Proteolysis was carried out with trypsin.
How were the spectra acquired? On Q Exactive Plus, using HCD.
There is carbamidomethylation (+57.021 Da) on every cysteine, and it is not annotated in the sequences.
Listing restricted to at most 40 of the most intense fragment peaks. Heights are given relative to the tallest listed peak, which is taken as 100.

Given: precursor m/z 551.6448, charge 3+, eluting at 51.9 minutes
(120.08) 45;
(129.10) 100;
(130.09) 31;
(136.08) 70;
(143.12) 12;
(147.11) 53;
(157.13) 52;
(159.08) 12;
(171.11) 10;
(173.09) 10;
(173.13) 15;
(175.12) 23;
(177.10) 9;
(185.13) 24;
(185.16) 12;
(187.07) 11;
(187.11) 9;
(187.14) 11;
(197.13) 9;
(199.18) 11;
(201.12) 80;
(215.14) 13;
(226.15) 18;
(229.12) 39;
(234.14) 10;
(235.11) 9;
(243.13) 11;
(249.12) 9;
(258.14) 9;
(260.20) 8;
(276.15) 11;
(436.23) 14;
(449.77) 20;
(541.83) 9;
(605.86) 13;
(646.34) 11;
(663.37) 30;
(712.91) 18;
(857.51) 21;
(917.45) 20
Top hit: DLVDGAPKPVKEGISK
Posterior probability: 90%
Modified residues: none
Elemental formula: C73H125N19O24
Matched intensity: 46%
Backbone bonds with an ion: 7 of 15
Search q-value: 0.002
Fragment matches: y1-H2O at 129.10, a2 at 201.12, y1 at 147.11, b2 at 229.12, y1-NH3 at 130.09, y13^2 at 663.37, y8 at 857.51, y14^2 at 712.91, y12^2 at 605.86, y2 at 234.14, y5-H2O^2 at 258.14, y10^2 at 541.83